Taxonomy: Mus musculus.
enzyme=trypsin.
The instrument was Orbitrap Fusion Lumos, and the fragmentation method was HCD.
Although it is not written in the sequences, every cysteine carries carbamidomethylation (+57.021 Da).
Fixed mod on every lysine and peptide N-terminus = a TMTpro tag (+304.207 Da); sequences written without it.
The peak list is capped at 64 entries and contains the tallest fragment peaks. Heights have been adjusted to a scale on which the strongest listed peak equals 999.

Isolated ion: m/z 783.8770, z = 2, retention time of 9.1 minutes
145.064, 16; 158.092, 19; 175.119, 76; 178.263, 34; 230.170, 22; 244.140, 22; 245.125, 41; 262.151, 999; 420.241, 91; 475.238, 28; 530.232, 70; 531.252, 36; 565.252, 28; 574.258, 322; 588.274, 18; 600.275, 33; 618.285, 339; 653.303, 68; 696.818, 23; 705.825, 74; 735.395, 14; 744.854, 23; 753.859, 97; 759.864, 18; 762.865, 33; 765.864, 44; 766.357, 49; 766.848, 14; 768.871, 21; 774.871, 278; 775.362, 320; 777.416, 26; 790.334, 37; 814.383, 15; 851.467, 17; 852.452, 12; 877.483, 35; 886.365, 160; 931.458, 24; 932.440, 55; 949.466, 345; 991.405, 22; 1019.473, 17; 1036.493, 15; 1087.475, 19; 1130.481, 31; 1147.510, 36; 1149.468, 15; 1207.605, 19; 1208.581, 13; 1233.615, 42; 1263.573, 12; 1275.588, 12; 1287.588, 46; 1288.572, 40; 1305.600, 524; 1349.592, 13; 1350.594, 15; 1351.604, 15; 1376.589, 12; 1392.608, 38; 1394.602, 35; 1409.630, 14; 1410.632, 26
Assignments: y1 (175.119); y2 (262.151); y5 (531.252); y6 (618.285); y8 (790.334); y12 (1147.510); y12(2+) (574.258); b1 (420.241); b5 (777.416); b7 (949.466); b7(2+) (475.238); b8 (1036.493); b11 (1305.600); b11(2+) (653.303); b12(2+) (696.818); y1-17 (158.092); y2-18 (244.140); y2-17 (245.125); y6-18 (600.275); y12-17 (1130.481); y12-18(2+) (565.252); b7-18 (931.458); b7-17 (932.440); b8-17 (1019.473); b11-18 (1287.588); b11-17 (1288.572); parent-18(2+) (774.871); parent-17(2+) (775.362)
Putative IDs: {"DGGSRGDSPGDSR": "99%"}
PTMs: only the fixed ones
Elemental formula: C54[13C]7H100N20[15N]2O26
Monoisotopic mass: 1565.7355 Da
Mass error: +2.5 ppm
Cleavages seen: 6 of 12
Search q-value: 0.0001
Observed mass: 1565.739 Da